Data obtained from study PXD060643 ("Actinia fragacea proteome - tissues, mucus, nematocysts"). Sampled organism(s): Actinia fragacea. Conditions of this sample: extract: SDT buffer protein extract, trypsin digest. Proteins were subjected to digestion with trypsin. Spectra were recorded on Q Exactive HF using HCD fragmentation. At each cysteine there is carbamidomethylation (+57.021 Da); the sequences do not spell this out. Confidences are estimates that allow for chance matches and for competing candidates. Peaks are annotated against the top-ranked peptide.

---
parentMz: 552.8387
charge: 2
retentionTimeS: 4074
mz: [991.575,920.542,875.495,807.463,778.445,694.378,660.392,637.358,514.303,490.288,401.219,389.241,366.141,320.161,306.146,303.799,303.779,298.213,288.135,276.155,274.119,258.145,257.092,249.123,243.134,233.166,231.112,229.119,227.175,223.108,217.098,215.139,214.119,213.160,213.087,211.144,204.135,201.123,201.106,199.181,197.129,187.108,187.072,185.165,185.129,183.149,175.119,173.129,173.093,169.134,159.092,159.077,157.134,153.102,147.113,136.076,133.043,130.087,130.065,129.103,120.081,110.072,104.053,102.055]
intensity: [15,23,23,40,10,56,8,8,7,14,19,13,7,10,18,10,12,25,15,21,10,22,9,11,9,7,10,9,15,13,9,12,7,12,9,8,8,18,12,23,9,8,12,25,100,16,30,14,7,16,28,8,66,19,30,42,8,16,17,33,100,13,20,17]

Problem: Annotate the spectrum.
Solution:
y_1	147.11
y_2	276.16
y_3	389.24
y_4	490.29
y_5	637.36
y_6	694.38
y_7	807.46
y_8	920.54
y_9	991.58
b_2	185.13
b_3	298.21
y_1-H2O	129.10
y_1-NH3	130.09
y_2-H2O	258.15
a_2	157.13
int(TI-H2O)	197.13
int(LL-CO)	199.18
int(TI)	215.14
int(LL)	227.18
int(FT-H2O)	231.11
int(IE)	243.13
int(FT)	249.12
int(GFT-H2O)	288.14
int(GFT)	306.15
Imm-E	102.06
Imm-F	120.08

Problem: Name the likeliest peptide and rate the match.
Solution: {"LALLGFTIEK": 0.99}

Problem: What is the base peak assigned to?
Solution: The peak at m/z 185.129 comes from b_2, that is, the first 2 residues (LA), charge 1+.

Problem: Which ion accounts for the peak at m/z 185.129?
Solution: The ion b_2 accounts for m/z 185.129: the first 2 residues (LA), charge 1+.

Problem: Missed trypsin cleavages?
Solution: Missed sites: 0.